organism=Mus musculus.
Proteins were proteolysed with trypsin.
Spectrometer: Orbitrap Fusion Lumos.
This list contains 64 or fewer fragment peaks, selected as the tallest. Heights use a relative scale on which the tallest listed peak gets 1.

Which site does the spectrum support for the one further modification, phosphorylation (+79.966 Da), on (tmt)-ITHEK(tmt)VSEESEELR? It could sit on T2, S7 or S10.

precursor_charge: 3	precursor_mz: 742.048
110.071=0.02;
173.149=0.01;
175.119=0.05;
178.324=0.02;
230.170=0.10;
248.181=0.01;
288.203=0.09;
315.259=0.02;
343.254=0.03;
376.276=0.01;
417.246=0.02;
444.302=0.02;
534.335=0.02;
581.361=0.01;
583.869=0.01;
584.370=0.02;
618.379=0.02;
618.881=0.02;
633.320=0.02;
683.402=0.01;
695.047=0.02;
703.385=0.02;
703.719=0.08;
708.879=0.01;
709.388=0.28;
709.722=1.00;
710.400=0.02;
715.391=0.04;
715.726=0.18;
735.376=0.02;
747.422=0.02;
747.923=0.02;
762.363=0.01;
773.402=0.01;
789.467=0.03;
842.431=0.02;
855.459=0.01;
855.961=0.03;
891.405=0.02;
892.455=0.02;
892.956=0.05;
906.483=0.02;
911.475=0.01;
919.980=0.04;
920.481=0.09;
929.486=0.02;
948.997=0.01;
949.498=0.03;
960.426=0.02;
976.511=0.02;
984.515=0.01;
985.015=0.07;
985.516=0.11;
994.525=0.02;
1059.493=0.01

The ion evidence from y5 at 633.320, y6 at 762.363 and y7 at 891.405 matches a modified S7 and not a modification on S10. The site that agrees with b2 at 444.302, b5 2+ at 534.335 and b4 at 710.400 is S7 and not T2. The position is S7, as in (tmt)-ITHEK(tmt)VS(ph)EESEELR.

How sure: secure
Fragment matches:
175.119 → y1 +R
288.203 → y2 +L
417.246 → y3 +E
633.320 → y5 +SE
762.363 → y6 +E
891.405 → y7 +E
343.254 → b1 +(tmt)-I
444.302 → b2 +T
581.361 → b3 +H
710.400 → b4 +E
534.335 → b5 2+ +K(tmt)
583.869 → b6 2+ +V
960.426 → y8-H3PO4
1059.493 → y9-H3PO4
708.879 → y10-H3PO4 2+
773.402 → y11-H3PO4 2+
892.455 → y13-H3PO4 2+
618.379 → b7-H3PO4 2+
747.422 → b9-H3PO4 2+
855.459 → b11-H3PO4 2+
919.980 → b12-H3PO4 2+
315.259 → a1
709.388 → precursor-H3PO4 3+
110.071 → immonium H
230.170 → tag ion
584.370 → b6 2+ iso1
618.881 → b7-H3PO4 2+ iso1
747.923 → b9-H3PO4 2+ iso1
920.481 → b12-H3PO4 2+ iso1